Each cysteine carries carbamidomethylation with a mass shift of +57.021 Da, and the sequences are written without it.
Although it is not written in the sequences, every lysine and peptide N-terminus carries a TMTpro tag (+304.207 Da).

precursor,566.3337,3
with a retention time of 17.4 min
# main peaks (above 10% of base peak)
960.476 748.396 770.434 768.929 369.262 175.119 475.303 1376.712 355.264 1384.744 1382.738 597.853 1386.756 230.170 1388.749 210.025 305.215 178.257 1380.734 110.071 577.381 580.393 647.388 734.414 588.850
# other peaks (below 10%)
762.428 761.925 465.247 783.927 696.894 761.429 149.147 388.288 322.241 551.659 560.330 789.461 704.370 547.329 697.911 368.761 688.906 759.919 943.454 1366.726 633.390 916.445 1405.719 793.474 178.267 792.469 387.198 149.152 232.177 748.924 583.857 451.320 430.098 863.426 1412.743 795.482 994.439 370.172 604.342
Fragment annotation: 175.119 is y1 +R; 604.342 is y5; 748.396 is y7 +GS; 863.426 is y8 +D; 960.476 is y9 +P; 369.262 is b1^2 +K; 475.303 is b3^2 +PD; 547.329 is b5^2 +GS; 597.853 is b6^2 +T; 647.388 is b7^2 +V; 697.911 is b8^2 +T; 387.198 is y3-NH3; 943.454 is y9-NH3; 588.850 is b6-H2O^2; 688.906 is b8-H2O^2; 560.330 is parent-H2O^3; 305.215 is whole tag
Top hit: KPDGSTVTQR, 99%
Modifications: only the fixed ones
Error: +1.6 ppm
Explained intensity: 41%
Bond coverage: 8 of 9
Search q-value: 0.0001

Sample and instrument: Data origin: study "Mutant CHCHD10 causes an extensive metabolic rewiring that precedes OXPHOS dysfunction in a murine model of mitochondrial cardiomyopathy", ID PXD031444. The sample under study is from Mus musculus. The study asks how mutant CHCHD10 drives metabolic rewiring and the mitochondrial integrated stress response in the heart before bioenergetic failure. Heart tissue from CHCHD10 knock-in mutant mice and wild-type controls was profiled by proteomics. Sample conditions: material: heart. The proteins had been digested by trypsin. Acquisition: HCD on Orbitrap Fusion Lumos.